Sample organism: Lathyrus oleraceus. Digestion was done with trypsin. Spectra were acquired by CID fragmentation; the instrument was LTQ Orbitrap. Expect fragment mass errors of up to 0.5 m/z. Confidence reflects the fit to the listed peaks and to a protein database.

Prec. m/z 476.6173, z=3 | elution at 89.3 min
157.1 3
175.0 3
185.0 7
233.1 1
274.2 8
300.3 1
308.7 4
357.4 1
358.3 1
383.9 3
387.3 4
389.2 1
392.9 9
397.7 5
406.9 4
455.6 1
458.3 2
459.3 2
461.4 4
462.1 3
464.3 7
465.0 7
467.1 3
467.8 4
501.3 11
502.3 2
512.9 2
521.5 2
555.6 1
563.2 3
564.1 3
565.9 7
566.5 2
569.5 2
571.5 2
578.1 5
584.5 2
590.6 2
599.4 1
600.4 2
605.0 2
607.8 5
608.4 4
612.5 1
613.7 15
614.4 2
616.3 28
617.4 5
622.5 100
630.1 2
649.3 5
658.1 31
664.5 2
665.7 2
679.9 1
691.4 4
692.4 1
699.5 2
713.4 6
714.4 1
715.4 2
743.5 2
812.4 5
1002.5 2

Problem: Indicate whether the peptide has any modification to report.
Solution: None to report.

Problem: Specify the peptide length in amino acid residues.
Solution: 12 residues long.

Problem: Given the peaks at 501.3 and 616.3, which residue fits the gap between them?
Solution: The gap amounts to 115.0; the matching residue is aspartate (D) at residue mass 115.0.

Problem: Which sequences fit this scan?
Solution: IALKWTVDNLVR (confidence 0.99)

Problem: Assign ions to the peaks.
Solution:
mz,ion
622.5,y10^2
658.1,y11^2
616.3,y5
613.7,y10-18^2 or y10-17^2
501.3,y4
274.2,y2
565.9,y9^2
185.0,b2
464.3,b8^2
713.4,b6
617.4,y5 13C
397.7,b7-18^2
812.4,b7
387.3,y3
406.9,b7^2
308.7,y5^2
175.0,y1
502.3,y4 13C
1002.5,y8
714.4,b6 13C

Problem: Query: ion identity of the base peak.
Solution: The ion y10^2 gives the peak at m/z 622.5; it corresponds to the last 10 residues (LKWTVDNLVR), charge 2+.